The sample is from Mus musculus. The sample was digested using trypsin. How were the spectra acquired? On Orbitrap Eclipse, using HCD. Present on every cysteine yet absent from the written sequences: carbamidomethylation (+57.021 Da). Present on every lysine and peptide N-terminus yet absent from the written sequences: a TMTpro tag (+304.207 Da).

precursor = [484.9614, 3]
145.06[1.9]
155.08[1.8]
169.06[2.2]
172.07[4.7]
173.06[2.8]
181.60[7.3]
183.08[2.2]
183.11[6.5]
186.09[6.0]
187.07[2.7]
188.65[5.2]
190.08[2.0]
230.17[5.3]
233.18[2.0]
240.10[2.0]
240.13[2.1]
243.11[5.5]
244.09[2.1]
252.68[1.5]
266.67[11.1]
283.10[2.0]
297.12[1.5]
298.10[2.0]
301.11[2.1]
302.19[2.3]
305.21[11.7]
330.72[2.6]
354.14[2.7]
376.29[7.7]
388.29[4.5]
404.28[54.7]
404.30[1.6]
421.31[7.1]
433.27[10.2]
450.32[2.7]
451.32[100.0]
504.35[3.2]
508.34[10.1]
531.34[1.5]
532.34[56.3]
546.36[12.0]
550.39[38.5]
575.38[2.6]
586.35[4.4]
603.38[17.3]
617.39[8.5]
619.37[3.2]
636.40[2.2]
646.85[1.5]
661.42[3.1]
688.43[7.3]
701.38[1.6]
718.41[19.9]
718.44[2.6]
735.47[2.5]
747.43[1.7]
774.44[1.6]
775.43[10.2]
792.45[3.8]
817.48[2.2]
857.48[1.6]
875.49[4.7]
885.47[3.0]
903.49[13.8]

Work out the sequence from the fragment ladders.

Given a precursor m/z of 484.9614 and a charge of 3+, the neutral mass equals 1451.862 Da.

Start at 19.018 (water plus a proton) and follow the y series from the C-terminus:
y1 451.32: +432.30 = K(+304.21)
y2 550.39: +99.07 = V
y4 735.47: +185.08 = possibly A + N, or G + Q
Gap between the last y ion and the whole peptide (MH+): 717.40 = residues left unassigned

Take a proton (1.007) as the start and read the b series from the N-terminus:
b1 404.28: +403.27 = V with the terminal +304.21
b2 532.34: +128.06 = Q
b3 603.38: +71.04 = A
b4 718.41: +115.03 = D
b5 775.43: +57.02 = G
b6 903.49: +128.06 = Q
MH+ minus water minus the last b ion: 531.37 = possibly K(+304.21) + V

Assigned peptide VQADGQVK, theoretical mass 1451.859 Da.

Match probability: 99%
Peak identities:
ion	m/z
internal DG-CO	145.06
internal DG	173.06
internal GQ	186.09
internal AD	187.07
internal ADG	244.09
internal DGQ	301.11
cleaved tag	305.21
a1	376.29
b1	404.28
y1	451.32
a2	504.35
b2	532.34
y2	550.39
a3	575.38
b3-NH3	586.35
b3	603.38
y3-NH3	661.42
b4-NH3	701.38
b4	718.41
y4-NH3	718.44
y4	735.47
a5	747.43
b5	775.43
a6	875.49
b6-H2O	885.47
b6	903.49